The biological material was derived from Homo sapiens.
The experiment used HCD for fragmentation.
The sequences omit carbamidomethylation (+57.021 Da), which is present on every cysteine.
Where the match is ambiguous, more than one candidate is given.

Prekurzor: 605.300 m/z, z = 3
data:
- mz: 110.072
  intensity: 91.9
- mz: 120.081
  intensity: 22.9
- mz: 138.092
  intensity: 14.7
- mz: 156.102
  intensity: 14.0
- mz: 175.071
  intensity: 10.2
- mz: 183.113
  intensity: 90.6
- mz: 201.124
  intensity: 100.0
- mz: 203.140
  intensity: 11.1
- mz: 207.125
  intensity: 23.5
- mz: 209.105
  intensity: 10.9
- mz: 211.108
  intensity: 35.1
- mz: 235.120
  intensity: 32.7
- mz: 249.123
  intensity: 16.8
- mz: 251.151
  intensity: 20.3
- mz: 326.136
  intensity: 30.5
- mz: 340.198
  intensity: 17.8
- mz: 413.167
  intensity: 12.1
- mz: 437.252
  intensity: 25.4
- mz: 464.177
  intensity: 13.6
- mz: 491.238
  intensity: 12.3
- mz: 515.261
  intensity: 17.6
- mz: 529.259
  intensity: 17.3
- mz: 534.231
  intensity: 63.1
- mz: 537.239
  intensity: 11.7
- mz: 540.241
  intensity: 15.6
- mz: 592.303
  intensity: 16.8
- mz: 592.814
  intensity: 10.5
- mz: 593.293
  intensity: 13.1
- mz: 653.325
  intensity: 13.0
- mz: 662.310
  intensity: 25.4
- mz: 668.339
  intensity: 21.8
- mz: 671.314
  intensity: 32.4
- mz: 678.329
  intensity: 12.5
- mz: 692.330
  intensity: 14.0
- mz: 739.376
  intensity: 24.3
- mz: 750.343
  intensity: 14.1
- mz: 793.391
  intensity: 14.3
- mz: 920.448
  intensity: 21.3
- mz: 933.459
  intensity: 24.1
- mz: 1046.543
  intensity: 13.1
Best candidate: EVN[+0.9840]SSLHLGHAGSSPHAL
Match confidence: confident
Other contenders: -
Formula: C77H120N24O27; Monoisotopic mass: 1812.8755 Da; Backbone bonds with an ion: 9 of 17; Protein match: Chromaffin granule amine transporter (SLC18A1, P54219); Location: 56-73; Protein's organism: Homo sapiens; Neutral mass: 1812.878 Da; Residues whose order the peaks leave open: E1-V2, N3-L6, G9-H10, G12-S14, A17-L18
Ion assignments: immonium H at 110.072; int SS at 175.071; a2 at 201.124; y2 at 203.140; int PH-CO at 207.125; int HA at 209.105; b2-H2O at 211.108; int PH at 235.120; int LH at 251.151; b3-H2O at 326.136; y3 at 340.198; b4-H2O at 413.167; y4 at 437.252; b10-H2O++ at 529.259; y12++ at 592.303; y7 at 668.339; y8 at 739.376; b7-H2O at 750.343; y16++ at 793.391; b9-H2O at 920.448; y10 at 933.459; y11 at 1046.543